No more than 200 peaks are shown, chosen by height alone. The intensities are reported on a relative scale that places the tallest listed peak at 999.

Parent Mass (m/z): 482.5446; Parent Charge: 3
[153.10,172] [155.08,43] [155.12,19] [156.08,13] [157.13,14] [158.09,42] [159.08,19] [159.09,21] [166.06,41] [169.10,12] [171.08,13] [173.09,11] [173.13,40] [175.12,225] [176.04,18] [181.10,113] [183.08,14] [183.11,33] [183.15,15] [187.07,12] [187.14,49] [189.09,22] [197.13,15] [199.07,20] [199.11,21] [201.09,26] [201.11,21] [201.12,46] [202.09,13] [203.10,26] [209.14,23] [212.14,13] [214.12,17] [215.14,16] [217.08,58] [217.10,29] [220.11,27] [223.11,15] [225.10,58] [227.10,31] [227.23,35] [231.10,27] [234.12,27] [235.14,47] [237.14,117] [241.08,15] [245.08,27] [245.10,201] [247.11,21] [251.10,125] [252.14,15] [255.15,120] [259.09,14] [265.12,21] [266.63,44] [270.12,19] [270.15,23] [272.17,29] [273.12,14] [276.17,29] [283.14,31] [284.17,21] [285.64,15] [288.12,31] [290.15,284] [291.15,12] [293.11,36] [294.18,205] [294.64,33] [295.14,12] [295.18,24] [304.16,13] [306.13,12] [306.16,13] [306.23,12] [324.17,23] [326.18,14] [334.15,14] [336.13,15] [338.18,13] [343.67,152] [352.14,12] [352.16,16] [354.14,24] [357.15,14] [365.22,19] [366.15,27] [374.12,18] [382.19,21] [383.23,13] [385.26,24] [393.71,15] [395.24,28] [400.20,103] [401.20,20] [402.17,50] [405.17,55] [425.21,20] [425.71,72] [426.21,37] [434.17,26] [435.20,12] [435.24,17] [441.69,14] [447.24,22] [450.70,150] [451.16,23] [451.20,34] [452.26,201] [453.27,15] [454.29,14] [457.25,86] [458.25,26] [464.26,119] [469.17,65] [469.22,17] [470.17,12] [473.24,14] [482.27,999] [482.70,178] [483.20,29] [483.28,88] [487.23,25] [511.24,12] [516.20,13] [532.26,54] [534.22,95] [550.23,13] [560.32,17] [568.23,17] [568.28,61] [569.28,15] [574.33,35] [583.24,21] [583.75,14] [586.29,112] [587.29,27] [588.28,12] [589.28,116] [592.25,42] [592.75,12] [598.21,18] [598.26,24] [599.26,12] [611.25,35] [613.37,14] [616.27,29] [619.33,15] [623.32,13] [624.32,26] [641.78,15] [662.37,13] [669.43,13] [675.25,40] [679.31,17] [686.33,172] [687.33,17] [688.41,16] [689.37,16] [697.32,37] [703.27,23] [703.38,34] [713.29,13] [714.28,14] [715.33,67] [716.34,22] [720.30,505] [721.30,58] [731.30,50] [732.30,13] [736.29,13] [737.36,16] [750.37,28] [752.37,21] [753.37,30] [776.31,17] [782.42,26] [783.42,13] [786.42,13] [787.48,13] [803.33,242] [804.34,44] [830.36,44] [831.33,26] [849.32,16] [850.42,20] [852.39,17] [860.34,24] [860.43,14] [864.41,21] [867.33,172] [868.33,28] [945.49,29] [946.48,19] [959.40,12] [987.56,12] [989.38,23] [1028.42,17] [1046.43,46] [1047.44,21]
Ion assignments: y2 294.18, y3 457.25, y4 586.29, y5 715.33, y6 830.36, y7 959.40, y8 1046.43, y9(2+) 592.25, y10(2+) 641.78, b3 400.20, b4 487.23, b5 616.27, b6 731.30, b6(2+) 366.15, b7 860.34, b8 989.38, y2-18 276.17, y4-18 568.28, y5-18 697.32, y8-18 1028.42, y9-18(2+) 583.24, b3-18 382.19, b4-18 469.22, b5-18 598.26, b6-18 713.29, b6-17 714.28, b6-18(2+) 357.15, a2 235.14, a5 588.28, y2 isotope 295.18, b3 isotope 401.20, y3 isotope 458.25, y4-18 isotope 569.28, y9-18(2+) isotope 583.75, y4 isotope 587.29, y9(2+) isotope 592.75, y5 isotope 716.34, b6 isotope 732.30, y8 isotope 1047.44
Best hit: YVHSEN[Deamidated]EEYFK 0.99
Mods: deamidation on N6
Formula: C66H88N14O23
Precursor mass error: -1.9 ppm
Matched intensity: 16%
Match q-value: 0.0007
Protein match: Wilms tumor protein homolog (42sp43, A0A8M1NDU3)
Organism: Danio rerio
Residues whose order the peaks leave open: F10-K11

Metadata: Organism: Danio rerio. The study asks how the germline-specific cap-binding protein eIF4E1b stores and represses maternal mRNAs in zebrafish. Interaction partners were identified by anti-GFP immunoprecipitation with mass spectrometry from oocytes and embryos expressing GFP-tagged eIF4E1b or eIF4E1c, with wild-type lysates as bead controls. TMT proteomics of embryo stages and proteomics of mutant gonads were also performed. Enzyme used for proteolysis: trypsin. Spectra were acquired by HCD fragmentation.